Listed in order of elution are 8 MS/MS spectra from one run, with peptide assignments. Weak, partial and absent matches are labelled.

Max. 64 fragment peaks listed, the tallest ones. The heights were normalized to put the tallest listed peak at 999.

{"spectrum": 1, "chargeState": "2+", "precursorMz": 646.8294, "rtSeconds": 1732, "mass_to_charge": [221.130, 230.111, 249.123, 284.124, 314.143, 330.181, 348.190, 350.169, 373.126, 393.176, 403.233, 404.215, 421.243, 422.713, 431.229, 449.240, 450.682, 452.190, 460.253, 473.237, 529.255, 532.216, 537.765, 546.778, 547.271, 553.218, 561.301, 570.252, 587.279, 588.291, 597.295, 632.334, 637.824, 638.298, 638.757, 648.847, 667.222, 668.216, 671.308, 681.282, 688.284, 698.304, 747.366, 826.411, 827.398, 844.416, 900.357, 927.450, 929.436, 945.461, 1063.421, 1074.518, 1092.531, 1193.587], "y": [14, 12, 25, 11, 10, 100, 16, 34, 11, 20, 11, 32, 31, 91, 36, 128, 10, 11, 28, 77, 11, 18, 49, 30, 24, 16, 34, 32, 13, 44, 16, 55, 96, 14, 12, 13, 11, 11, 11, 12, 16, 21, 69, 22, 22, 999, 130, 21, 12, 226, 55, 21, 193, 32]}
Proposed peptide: VTFTPDATNAQK - very strong
Molecular formula: C56H89N15O20
Backbone bonds with an ion: 8 of 11
Annotated peaks: TF-CO internal 221.13 | TF internal 249.12 | PDA internal 284.12 | b3-H2O 330.18 | b3 348.19 | TFT internal 350.17 | a4 421.24 | y8^2 422.71 | b4-H2O 431.23 | b4 449.24 | y4 460.25 | y9^2 473.24 | y10-H2O^2 537.77 | y10^2 546.78 | y5 561.30 | PDATNA internal 570.25 | y11-H2O^2 588.29 | y11^2 597.30 | y6 632.33 | parent-H2O^2 637.82 | y7 747.37 | y8-H2O 826.41 | y8-NH3 827.40 | y8 844.42 | y9-H2O 927.45 | b9-H2O 929.44 | y9 945.46 | y10-H2O 1074.52 | y10 1092.53 | y11 1193.59

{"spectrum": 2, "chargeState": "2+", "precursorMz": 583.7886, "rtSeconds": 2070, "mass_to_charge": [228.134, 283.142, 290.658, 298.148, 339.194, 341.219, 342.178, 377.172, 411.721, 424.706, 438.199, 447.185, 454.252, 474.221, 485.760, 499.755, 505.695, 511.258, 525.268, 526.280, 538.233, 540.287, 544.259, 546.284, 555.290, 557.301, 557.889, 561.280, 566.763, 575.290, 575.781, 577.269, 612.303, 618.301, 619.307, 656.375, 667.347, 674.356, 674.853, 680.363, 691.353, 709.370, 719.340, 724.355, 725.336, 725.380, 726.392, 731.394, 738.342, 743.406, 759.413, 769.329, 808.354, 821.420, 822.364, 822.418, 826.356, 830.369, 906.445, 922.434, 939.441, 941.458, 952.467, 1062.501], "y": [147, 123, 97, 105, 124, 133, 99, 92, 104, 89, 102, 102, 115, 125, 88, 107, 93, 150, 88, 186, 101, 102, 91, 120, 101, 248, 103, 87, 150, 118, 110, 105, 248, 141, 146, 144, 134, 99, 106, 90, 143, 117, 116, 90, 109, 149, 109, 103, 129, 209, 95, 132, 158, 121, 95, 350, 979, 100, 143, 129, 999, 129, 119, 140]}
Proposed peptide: NIIGSSEFGDK - strong
Molecular formula: C50H79N13O19
Backbone bonds with an ion: 3 of 10
Annotated peaks: b2 228.13 | b3 341.22 | y7 769.33 | y8-H2O 808.35 | y8 826.36 | y9 939.44

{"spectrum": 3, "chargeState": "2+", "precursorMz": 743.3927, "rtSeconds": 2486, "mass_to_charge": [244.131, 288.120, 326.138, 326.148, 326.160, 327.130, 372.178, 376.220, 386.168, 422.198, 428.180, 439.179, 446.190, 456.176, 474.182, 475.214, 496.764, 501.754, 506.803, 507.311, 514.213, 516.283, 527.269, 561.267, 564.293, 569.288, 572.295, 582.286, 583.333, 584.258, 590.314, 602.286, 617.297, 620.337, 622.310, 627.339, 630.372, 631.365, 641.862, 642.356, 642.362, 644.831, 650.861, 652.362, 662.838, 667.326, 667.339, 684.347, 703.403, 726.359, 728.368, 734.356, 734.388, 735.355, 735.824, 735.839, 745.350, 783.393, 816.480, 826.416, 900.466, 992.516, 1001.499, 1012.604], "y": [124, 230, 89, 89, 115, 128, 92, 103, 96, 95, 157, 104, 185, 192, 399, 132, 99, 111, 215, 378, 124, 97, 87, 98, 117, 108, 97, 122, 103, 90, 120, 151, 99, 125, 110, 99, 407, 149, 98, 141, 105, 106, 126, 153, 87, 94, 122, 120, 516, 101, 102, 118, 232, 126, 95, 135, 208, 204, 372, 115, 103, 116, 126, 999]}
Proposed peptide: DATGEPVIGASVLEK - strong
Molecular formula: C64H108N16O24
Backbone bonds with an ion: 4 of 14
Annotated peaks: b3 288.12 | b4-H2O 327.13 | a5 446.19 | b5-H2O 456.18 | b5 474.18 | y10^2 506.80 | y7 703.40 | parent-H2O^2 734.39 | b8 783.39 | y8 816.48 | y10 1012.60

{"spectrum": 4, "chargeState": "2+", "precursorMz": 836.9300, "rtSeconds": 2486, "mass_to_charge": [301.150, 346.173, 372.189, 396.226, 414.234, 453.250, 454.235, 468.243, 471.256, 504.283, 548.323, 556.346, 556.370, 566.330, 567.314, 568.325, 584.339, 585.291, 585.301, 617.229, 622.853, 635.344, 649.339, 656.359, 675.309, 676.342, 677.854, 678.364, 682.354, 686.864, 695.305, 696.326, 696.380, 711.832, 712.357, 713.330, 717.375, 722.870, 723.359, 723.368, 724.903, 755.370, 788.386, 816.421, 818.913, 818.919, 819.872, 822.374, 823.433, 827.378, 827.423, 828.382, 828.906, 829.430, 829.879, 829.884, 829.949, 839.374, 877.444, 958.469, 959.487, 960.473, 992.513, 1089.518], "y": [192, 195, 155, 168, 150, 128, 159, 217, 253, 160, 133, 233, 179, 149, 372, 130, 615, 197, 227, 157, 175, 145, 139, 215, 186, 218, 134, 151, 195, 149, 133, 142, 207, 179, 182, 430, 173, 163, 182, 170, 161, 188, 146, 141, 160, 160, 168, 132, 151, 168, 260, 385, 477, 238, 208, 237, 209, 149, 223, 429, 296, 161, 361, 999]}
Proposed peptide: VNSIGIPDPDNAYAVK - weak; alternatively VNSIGLPDPDNAYAVK - weak
I/L variants: identical fragment masses.
Annotated peaks (first sequence): b3 301.15 | NSIG internal 372.19 | b4-H2O 396.23 | b4 414.23 | b5-H2O 453.25 | b5 471.26 | a6 556.35 | b6-H2O 566.33 | b6-NH3 567.31 | b6 584.34 | y13-H2O^2 677.85 | y13^2 686.86 | y8 877.44 | y10 1089.52

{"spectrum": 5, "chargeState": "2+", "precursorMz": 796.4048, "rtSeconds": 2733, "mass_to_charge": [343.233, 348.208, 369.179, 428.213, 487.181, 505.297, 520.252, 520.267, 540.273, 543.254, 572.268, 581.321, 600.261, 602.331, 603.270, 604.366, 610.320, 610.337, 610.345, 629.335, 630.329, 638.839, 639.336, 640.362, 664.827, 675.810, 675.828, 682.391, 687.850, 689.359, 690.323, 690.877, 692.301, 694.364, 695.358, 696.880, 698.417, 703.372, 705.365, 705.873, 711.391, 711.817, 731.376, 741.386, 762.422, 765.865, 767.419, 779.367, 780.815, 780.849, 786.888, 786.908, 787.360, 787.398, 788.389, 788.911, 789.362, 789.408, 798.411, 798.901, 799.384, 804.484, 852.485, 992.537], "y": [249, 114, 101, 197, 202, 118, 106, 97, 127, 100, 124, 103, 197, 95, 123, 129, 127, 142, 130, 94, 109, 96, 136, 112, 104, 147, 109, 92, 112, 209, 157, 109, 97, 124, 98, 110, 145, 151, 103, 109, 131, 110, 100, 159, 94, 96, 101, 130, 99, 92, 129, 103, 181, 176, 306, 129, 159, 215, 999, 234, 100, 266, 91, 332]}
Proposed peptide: DAQDGISNTFSIVPK - strong
Molecular formula: C69H110N18O25
Backbone bonds with an ion: 5 of 14
Annotated peaks: y3 343.23 | b5 487.18 | a6 572.27 | b6 600.26 | y12-H2O^2 630.33 | y12^2 639.34 | y13-H2O^2 694.36 | y13^2 703.37 | parent-H2O^2 787.40 | y9 992.54

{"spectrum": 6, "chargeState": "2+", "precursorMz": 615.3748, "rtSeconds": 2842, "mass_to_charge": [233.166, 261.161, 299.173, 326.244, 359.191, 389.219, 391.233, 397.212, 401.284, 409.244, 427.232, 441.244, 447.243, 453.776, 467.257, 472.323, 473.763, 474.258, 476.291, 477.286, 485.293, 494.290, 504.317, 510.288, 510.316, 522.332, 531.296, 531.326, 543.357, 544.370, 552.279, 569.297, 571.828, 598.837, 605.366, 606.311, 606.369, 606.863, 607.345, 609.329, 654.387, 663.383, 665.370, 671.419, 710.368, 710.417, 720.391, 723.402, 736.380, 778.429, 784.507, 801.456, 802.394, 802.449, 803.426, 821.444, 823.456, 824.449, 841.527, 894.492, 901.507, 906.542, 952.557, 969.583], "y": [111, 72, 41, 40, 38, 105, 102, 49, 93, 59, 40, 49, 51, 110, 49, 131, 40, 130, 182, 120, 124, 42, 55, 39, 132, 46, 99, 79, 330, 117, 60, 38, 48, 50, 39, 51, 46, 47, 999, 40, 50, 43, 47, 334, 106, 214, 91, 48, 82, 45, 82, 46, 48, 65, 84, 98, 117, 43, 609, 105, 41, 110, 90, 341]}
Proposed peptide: FIQGLQAALIR - very strong
Molecular formula: C57H96N16O14
Backbone bonds with an ion: 7 of 10
Annotated peaks: a2 233.17 | b2 261.16 | IQG internal 299.17 | b3 389.22 | y3 401.28 | QGLQ internal 427.23 | y4 472.32 | y9^2 485.29 | y5 543.36 | parent-H2O^2 606.37 | parent-NH3^2 606.86 | y6-NH3 654.39 | y6 671.42 | y7 784.51 | y8 841.53 | y9-NH3 952.56 | y9 969.58

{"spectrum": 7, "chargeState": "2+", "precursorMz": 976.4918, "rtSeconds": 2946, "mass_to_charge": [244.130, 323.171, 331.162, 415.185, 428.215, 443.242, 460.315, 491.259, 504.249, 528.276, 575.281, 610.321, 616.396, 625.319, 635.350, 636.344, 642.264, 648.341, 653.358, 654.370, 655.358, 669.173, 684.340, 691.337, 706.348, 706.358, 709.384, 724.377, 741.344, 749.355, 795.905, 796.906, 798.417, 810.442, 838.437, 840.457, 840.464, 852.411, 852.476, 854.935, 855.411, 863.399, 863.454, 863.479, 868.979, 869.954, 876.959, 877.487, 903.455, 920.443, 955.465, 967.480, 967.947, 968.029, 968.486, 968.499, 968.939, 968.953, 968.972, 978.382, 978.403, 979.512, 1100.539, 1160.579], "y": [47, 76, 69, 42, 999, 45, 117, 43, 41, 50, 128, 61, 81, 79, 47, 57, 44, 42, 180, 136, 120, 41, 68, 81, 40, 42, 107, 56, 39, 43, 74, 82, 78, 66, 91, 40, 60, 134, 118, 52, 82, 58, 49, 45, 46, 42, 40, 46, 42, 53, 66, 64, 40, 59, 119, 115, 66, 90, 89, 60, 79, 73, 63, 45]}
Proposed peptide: LLDEGYTQDDWGVTLVK - strong
Molecular formula: C88H134N20O30
Backbone bonds with an ion: 7 of 16
Annotated peaks: y4 460.32 | b5 528.28 | y6 616.40 | b6 691.34 | y15^2 863.40 | b8 920.44 | parent-H2O^2 967.48 | y10 1160.58

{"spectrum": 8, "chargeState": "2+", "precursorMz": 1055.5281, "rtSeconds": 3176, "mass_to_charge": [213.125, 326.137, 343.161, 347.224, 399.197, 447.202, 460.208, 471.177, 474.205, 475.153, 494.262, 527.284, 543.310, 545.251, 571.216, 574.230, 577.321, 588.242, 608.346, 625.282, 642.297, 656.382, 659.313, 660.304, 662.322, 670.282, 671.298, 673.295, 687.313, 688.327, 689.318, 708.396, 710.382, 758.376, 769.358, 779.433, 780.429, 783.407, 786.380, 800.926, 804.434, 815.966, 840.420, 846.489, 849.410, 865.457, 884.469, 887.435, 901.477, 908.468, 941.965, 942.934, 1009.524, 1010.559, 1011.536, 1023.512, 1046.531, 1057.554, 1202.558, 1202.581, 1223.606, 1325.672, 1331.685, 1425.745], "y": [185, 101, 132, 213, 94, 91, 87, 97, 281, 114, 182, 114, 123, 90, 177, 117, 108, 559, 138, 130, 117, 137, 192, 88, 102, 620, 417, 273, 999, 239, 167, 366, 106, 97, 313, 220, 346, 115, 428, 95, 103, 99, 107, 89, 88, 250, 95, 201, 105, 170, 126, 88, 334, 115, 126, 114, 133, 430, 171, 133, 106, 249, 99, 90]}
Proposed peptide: IDNMNVVTDVTEATLM[Oxidation]TVK - very strong
Molecular formula: C88H152N22O33S2
Backbone bonds with an ion: 12 of 18
Annotated peaks: b3-NH3 326.14 | b3 343.16 | y3 347.22 | b4 474.21 | y4 494.26 | b5-NH3 571.22 | b5 588.24 | b6-NH3 670.28 | b6 687.31 | y6 708.40 | b7-NH3 769.36 | y7 779.43 | b7 786.38 | b8 887.44 | y8 908.47 | y9 1009.52 | parent-H2O^2 1046.53 | b11 1202.58 | y11 1223.61

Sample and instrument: Source organism: Phocaeicola dorei CL02T00C15. The study asks how Bacteroides species change Clostridioides difficile toxin expression in mixed biofilms. Proteomics compares Phocaeicola (Bacteroides) dorei biofilms grown alone with biofilms co-cultured with C. difficile, three biological replicates each. The sample: strain: CL02T00C15; medium: SAB+ broth. The peptides come from proteins digested with trypsin. MS used: timsTOF Pro.